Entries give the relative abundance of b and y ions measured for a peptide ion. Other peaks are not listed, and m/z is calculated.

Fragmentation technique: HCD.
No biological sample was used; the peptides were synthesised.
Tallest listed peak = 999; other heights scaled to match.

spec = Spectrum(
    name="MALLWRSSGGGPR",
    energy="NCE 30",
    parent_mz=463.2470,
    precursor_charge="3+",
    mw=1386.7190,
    mass_to_charge=[175.119, 203.085, 316.169, 387.204, 443.236, 480.244, 530.268, 536.786, 593.328, 617.300, 628.847],
    abundance=[20, 200, 80, 40, 20, 400, 20, 559, 999, 50, 869],
    assignment=["y1", "b2", "b3", "y8++", "y5", "y9++", "y6", "y10++", "y11++", "y7", "y12++"]
)

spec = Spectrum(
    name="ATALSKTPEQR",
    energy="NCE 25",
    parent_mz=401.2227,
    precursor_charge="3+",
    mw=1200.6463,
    mass_to_charge=[173.092, 175.119, 244.129, 265.140, 303.178, 315.664, 379.711, 423.227, 432.220, 479.769, 515.288, 529.273, 565.812, 630.321, 758.416, 845.448],
    abundance=[260, 20, 20, 70, 90, 10, 80, 340, 20, 430, 999, 340, 160, 260, 50, 120],
    assignment=["b2", "y1", "b3", "y4++", "y2", "y5++", "y6++", "y7++", "y3", "y8++", "y9++", "y4", "y10++", "y5", "y6", "y7"]
)

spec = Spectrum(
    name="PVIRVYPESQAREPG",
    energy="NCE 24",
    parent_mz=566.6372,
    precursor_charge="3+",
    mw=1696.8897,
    mass_to_charge=[173.092, 197.128, 283.195, 329.169, 364.726, 372.685, 413.253, 458.236, 477.774, 485.733, 521.290, 529.273, 565.382, 585.319, 620.838, 657.331, 694.849, 698.888, 728.445, 744.363, 751.392, 763.410, 800.926, 873.406, 954.541, 970.459, 1041.573],
    abundance=[581, 395, 70, 70, 581, 209, 209, 163, 743, 534, 256, 720, 116, 139, 46, 256, 70, 93, 558, 627, 999, 581, 325, 116, 186, 209, 70],
    assignment=["y2", "b2", "b5++", "y6++", "b6++", "y7++", "b7++", "y4", "b8++", "y9++", "b9++", "y5", "b5", "b10++", "b11++", "y6", "y12++", "b12++", "b6", "y7", "y13++", "b13++", "y14++", "y8", "b8", "y9", "b9"]
)

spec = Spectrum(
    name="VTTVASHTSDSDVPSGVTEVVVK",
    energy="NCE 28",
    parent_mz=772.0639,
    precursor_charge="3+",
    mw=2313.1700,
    mass_to_charge=[147.113, 173.128, 201.123, 246.181, 345.250, 444.318, 507.795, 557.329, 601.270, 650.804, 674.408, 696.367, 773.477, 797.415, 830.498, 917.530, 999.474, 1014.583, 1057.534, 1086.506, 1201.533, 1300.602],
    abundance=[60, 100, 110, 30, 30, 50, 999, 30, 170, 20, 120, 30, 30, 50, 210, 260, 80, 909, 30, 20, 659, 490],
    assignment=["y1", "y3++", "b2", "y2", "y3", "y4", "y10++", "y11++", "b12++", "b13++", "y6", "b7", "y7", "b8", "y8", "y9", "b10", "y10", "y21++", "b11", "b12", "b13"]
)

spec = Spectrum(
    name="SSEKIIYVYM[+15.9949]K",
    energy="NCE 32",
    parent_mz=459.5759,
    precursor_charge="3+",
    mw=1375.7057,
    mass_to_charge=[147.113, 175.071, 229.109, 278.644, 294.148, 304.114, 360.175, 432.209, 457.212, 537.307, 545.293, 556.280, 645.344, 658.377, 719.343, 821.440, 832.427, 945.511],
    abundance=[250, 160, 20, 30, 500, 70, 20, 280, 919, 50, 999, 490, 40, 490, 390, 160, 130, 60],
    assignment=["y1", "b2", "y3++", "y4++", "y2", "b3", "y5++", "b4", "y3", "y8++", "b5", "y4", "y10++", "b6", "y5", "b7", "y6", "y7"]
)

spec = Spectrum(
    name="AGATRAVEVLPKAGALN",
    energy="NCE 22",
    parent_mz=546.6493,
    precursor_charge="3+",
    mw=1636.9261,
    mass_to_charge=[129.066, 133.061, 246.145, 314.182, 335.698, 378.704, 392.240, 428.238, 484.780, 528.289, 573.336, 627.357, 661.383, 670.388, 696.902, 719.922, 753.444, 755.441, 756.400, 783.472, 783.952, 855.468, 882.541, 968.552, 1011.583],
    abundance=[10, 430, 50, 20, 290, 150, 70, 519, 180, 10, 10, 50, 10, 999, 70, 20, 130, 30, 180, 60, 20, 450, 20, 300, 10],
    assignment=["b2", "y1", "y2", "b7++", "y7++", "b8++", "y8++", "b9++", "b10++", "b6", "y6", "b7", "b14++", "y7", "b15++", "y14++", "b16++", "y15++", "b8", "y8", "y16++", "b9", "y9", "b10", "y10"]
)

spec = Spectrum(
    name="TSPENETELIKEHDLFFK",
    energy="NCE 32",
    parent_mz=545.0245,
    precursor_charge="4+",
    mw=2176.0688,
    mass_to_charge=[147.113, 189.087, 294.181, 392.885, 403.713, 415.182, 430.580, 441.250, 468.235, 507.277, 529.225, 532.282, 554.334, 588.305, 588.824, 631.319, 645.366, 663.670, 669.361, 686.336, 692.681, 709.888, 760.411, 806.420, 824.933, 881.954, 935.462, 946.475, 1063.557, 1176.641],
    abundance=[255, 466, 200, 22, 33, 11, 67, 122, 33, 55, 11, 233, 166, 44, 278, 33, 311, 999, 111, 11, 33, 200, 222, 122, 67, 311, 166, 222, 111, 44],
    assignment=["y1", "b2", "y2", "y9+++", "y6++", "b4", "y10+++", "y3", "y7++", "y12+++", "b5", "y8++", "y4", "y14+++", "y9++", "y15+++", "y10++", "y16+++", "y5", "b12++", "y17+++", "y11++", "y12++", "y6", "y13++", "y14++", "y7", "y15++", "y8", "y9"]
)

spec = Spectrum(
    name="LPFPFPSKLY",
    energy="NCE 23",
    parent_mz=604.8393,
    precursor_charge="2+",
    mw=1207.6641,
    mass_to_charge=[182.081, 211.144, 295.165, 358.213, 377.710, 423.260, 426.237, 455.265, 457.760, 499.771, 514.302, 548.297, 602.334, 607.345, 699.386, 754.413, 786.419, 851.466, 914.513, 998.535, 1027.598, 1095.587],
    abundance=[140, 280, 200, 549, 10, 20, 110, 20, 70, 719, 509, 480, 160, 250, 20, 70, 40, 999, 300, 310, 110, 40],
    assignment=["y1", "b2", "y2", "b3", "y6++", "y3", "y7++", "b4", "b8++", "y8++", "b9++", "y9++", "b5", "y5", "b6", "y6", "b7", "y7", "b8", "y8", "b9", "y9"]
)

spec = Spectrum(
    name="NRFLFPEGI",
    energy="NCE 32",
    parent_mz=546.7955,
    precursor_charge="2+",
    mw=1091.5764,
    mass_to_charge=[132.102, 189.123, 271.151, 318.166, 388.216, 415.219, 418.220, 531.304, 562.287, 678.372, 904.468, 961.489],
    abundance=[150, 270, 50, 30, 20, 340, 40, 250, 70, 999, 390, 200],
    assignment=["y1", "y2", "b2", "y3", "b6++", "y4", "b3", "b4", "y5", "b5", "b7", "b8"]
)